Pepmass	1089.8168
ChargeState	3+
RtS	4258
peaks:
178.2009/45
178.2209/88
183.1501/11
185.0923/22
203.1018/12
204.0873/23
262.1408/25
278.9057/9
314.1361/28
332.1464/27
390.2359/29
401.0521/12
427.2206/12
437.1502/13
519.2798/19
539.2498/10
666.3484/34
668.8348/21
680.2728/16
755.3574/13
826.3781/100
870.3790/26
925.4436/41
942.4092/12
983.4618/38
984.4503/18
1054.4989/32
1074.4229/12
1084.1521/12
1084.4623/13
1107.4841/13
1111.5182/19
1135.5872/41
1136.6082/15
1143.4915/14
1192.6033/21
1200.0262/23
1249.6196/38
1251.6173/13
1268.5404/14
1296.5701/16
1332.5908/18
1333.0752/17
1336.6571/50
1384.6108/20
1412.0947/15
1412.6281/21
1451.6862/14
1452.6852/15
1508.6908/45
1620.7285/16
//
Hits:
  TTELC(+57.02)AGHLAGGTDSC(+57.02)QGDSGGPLVC(+57.02)FEKDK, probability 99%
Formula: C133H211N39O51S3; Theoretical neutral mass: 3266.4278 Da; Intensity explained: 66%; Bonds covered: 21 of 30; From protein: Plasminogen (PLG, P12545); Location: 741-771; Order not shown by the fragments: C5-A6, G7-H8, G12-D14, S15-Q17, P23-L24, D30-K31
Peak assignments: 262.1408 = y2, 390.2359 = y3, 519.2798 = y4, 666.3484 = y5, 826.3781 = y6, 925.4436 = y7, 1135.5872 = y9, 1192.6033 = y10, 1249.6196 = y11, 1336.6571 = y12, 668.8348 = y12(2+), 1451.6862 = y13, 1508.6908 = y14, 942.4092 = y17(2+), 1107.4841 = y21(2+), 1296.5701 = y25(2+), 1412.0947 = y27(2+), 203.1018 = b2, 332.1464 = b3, 870.3790 = b8, 983.4618 = b9, 1054.4989 = b10, 1111.5182 = b11, 1384.6108 = b14, 185.0923 = b2-H2O, 314.1361 = b3-H2O, 427.2206 = b4-H2O, 1084.1521 = parent-NH3(3+), 437.1502 = internal-C(+57.02)FE, 1452.6852 = y13+i

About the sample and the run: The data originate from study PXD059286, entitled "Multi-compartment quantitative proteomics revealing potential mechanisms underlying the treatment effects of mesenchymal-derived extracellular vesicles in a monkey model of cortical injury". Sample: Macaca mulatta. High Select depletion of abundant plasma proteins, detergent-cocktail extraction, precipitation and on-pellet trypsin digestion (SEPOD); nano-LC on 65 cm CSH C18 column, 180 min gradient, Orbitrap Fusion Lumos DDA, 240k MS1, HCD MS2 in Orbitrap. Sample details: material: depleted plasma; health: cortical injury of primary motor cortex; time: 14 days after injury (before second infusion). Proteins were subjected to digestion with trypsin. Spectra from Orbitrap Fusion Lumos, fragmentation method HCD.